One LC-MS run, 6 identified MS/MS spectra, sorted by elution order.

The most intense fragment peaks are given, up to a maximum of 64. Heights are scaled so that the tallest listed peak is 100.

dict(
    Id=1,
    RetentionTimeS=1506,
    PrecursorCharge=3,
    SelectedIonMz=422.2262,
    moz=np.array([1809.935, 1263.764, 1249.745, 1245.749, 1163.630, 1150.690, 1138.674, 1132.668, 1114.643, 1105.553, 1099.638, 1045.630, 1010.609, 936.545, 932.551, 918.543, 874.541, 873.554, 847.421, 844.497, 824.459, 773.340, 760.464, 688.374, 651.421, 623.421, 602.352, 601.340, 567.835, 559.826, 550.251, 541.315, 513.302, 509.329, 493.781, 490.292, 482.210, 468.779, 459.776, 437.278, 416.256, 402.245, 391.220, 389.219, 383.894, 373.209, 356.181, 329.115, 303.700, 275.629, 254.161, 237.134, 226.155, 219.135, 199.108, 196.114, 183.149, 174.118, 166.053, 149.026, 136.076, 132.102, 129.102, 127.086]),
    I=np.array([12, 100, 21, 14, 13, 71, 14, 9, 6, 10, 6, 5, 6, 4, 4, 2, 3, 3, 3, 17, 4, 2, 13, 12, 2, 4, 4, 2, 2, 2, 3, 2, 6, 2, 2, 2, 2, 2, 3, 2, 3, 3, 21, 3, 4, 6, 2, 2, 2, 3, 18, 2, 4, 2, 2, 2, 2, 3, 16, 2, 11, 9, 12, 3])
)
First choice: KPKPLSPTSYM[Oxidation]
Chance of being right: 90%
Alternatives: n/a
Calculated mass: 1263.6533 Da; Precursor mass error: +2.7 ppm; Backbone bonds with an ion: 4 of 10; Precursor neutral mass: 1263.657 Da
Fragment annotation: 136.08 -> imm. Y, 166.05 -> y1+, 226.16 -> b2+, 329.12 -> y2+, 416.26 -> b8-H2O++, 459.78 -> b9-H2O++, 468.78 -> b9++, 550.25 -> y5-CH4SO+, 623.42 -> a6+, 651.42 -> b6+, 847.42 -> y8-CH4SO+, 918.54 -> b9-H2O+, 936.55 -> b9+
Apparently also in the isolation window: RPHLSGRKLSL (3+, m/z 421.93): 132.10 -> y1+, 219.14 -> y2+, 254.16 -> b2+, 391.22 -> b3+, 760.46 -> y7+, 873.55 -> y8+, 932.55 -> b8+, 1010.61 -> y9+, 1132.67 -> b10+

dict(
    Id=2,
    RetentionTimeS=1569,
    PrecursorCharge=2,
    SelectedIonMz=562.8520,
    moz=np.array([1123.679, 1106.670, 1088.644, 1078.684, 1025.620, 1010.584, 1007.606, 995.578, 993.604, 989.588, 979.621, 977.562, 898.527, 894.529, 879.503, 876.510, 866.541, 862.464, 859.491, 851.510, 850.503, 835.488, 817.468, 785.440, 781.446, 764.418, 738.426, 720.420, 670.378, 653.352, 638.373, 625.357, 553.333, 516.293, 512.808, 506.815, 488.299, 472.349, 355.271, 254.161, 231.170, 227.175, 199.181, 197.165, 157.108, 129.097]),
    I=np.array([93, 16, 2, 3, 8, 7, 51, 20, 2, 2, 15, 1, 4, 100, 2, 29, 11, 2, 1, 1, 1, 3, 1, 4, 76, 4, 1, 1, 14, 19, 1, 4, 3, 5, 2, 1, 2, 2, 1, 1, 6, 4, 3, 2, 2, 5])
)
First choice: RPYVHKILV
Chance of being right: 99%
Alternatives: n/a
Calculated mass: 1123.6866 Da; Precursor mass error: +2.5 ppm; Backbone bonds with an ion: 6 of 8; Precursor neutral mass: 1123.689 Da
Fragment annotation: 199.18 -> internal-IL-CO, 227.18 -> internal-IL, 231.17 -> y2+, 254.16 -> b2+, 355.27 -> internal-KIL, 472.35 -> y4+, 488.30 -> a4+, 516.29 -> b4+, 625.36 -> a5+, 653.35 -> b5+, 738.43 -> internal-PYVHKI, 764.42 -> b6-NH3+, 781.45 -> b6+, 866.54 -> a7+, 894.53 -> b7+, 979.62 -> a8+, 1007.61 -> b8+

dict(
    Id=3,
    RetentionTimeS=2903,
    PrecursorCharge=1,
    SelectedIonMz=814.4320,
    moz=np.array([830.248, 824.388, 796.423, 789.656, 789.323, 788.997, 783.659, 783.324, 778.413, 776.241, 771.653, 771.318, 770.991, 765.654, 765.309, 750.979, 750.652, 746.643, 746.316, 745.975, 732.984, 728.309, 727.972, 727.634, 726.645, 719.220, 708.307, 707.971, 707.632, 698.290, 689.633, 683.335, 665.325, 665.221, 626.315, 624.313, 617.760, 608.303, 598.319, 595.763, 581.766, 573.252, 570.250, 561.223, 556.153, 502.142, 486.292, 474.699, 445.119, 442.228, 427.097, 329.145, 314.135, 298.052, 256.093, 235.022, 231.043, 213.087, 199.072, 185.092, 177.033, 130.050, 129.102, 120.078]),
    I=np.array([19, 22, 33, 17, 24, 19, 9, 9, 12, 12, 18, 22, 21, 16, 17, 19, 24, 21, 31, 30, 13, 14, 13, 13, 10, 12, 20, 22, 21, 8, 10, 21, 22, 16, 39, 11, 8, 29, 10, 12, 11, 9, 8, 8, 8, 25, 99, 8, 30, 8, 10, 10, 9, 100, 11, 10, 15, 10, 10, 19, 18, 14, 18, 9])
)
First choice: SPGSPSLGL
Chance of being right: 99%
Alternatives: n/a
Calculated mass: 813.4232 Da; Precursor mass error: +1.8 ppm; Backbone bonds with an ion: 4 of 8; Precursor neutral mass: 813.425 Da
Fragment annotation: 185.09 -> b2+, 329.15 -> b4+, 486.29 -> y5+, 598.32 -> a7+, 608.30 -> b7-H2O+, 626.32 -> b7+, 665.33 -> b8-H2O+, 683.34 -> b8+, 796.42 -> p-H2O+

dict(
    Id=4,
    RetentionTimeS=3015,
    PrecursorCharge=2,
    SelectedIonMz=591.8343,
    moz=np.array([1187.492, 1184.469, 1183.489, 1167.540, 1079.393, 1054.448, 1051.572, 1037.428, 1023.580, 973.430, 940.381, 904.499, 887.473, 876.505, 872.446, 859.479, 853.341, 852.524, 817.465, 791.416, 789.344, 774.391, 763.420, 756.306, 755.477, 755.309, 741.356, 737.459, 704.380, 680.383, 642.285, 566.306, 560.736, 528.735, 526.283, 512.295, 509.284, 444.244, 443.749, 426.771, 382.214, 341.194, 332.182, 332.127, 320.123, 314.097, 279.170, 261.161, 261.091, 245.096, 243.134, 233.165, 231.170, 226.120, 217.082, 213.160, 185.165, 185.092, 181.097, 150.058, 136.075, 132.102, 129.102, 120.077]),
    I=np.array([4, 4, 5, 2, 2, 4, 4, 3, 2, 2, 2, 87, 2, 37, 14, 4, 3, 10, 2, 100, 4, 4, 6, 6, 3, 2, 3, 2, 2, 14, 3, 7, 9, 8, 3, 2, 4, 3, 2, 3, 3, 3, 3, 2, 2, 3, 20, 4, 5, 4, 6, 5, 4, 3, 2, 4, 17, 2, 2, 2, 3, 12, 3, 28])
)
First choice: SPRPAGPQLFL
Chance of being right: 99%
Alternatives: n/a
Calculated mass: 1181.6557 Da; Precursor mass error: -1.4 ppm; Backbone bonds with an ion: 8 of 10; Precursor neutral mass: 1181.654 Da
Fragment annotation: 132.10 -> y1+, 185.09 -> b2+, 226.12 -> internal-PQ, 261.16 -> y2-H2O+, 279.17 -> y2+, 332.18 -> b7++, 341.19 -> b3+, 443.75 -> b9-H2O++, 444.24 -> b9-NH3++, 509.28 -> b5+, 526.28 -> b10++, 566.31 -> b6+, 763.42 -> a8+, 774.39 -> b8-NH3+, 791.42 -> b8+, 876.51 -> a9+, 887.47 -> b9-NH3+, 904.50 -> b9+, 1023.58 -> a10+, 1051.57 -> b10+

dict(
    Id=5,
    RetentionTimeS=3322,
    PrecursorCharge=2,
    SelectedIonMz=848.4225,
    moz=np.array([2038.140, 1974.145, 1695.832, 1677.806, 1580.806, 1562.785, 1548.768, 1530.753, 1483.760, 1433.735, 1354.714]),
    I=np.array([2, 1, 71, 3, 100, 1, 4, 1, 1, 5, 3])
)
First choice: DPEREVTFLEASRF
Chance of being right: 90%
Alternatives: n/a
Calculated mass: 1694.8264 Da; Precursor mass error: +2.4 ppm; Backbone bonds with an ion: 4 of 13; Precursor neutral mass: 1694.830 Da
Fragment annotation: 1354.71 -> y11+, 1483.76 -> y12+, 1530.75 -> b13+, 1562.79 -> y13-H2O+, 1580.81 -> y13+, 1695.83 -> p+

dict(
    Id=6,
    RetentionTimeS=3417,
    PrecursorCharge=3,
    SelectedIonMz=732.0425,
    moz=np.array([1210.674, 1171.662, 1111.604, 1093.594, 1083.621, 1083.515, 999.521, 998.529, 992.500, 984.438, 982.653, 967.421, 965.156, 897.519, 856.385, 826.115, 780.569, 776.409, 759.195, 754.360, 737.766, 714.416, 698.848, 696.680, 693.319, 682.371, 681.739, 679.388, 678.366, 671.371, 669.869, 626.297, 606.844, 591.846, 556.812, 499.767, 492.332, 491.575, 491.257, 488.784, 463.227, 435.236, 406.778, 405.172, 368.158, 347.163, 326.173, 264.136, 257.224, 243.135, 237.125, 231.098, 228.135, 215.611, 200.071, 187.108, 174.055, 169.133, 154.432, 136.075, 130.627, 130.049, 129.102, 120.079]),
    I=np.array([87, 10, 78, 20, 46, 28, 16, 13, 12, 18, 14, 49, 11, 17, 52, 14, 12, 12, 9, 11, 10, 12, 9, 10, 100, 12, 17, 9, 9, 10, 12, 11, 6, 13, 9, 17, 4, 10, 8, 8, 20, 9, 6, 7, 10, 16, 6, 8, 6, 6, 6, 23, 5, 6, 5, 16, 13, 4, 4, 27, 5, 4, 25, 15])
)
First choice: DVKRELQELVQYPVEHPD
Chance of being right: 90%
Alternatives: n/a
Calculated mass: 2193.1066 Da; Precursor mass error: -0.4 ppm; Backbone bonds with an ion: 7 of 17; Precursor neutral mass: 2193.106 Da
Fragment annotation: 136.08 -> imm. Y, 187.11 -> a2+, 228.14 -> internal-VQ, 231.10 -> y2+, 243.14 -> internal-EL, 326.17 -> b3-NH3+, 347.16 -> y6++, 368.16 -> y3+, 463.23 -> internal-PVEH, 491.26 -> b8-NH3++, 499.77 -> b8++, 669.87 -> b11++, 693.32 -> y6+, 856.39 -> y7+, 967.42 -> y8-NH3+, 984.44 -> y8+, 998.53 -> b8+, 1083.52 -> y9+, 1083.62 -> a9+, 1093.59 -> b9-H2O+, 1111.60 -> b9+, 1210.67 -> b10+

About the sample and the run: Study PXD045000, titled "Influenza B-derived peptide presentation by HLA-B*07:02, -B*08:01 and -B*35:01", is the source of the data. The biological material was derived from Homo sapiens. Experimental condition: strain: C1R.B*07:02; material: B-lymphoblastoid cells; genotype: transfected with HLA-B*07:02; treatment: uninfected; extract: HLA class I peptides immunopurified with W6/32 antibody; fraction: pool 6. The spectra come from peptides that were not subjected to protease digestion. Note that the instrument was Q Exactive.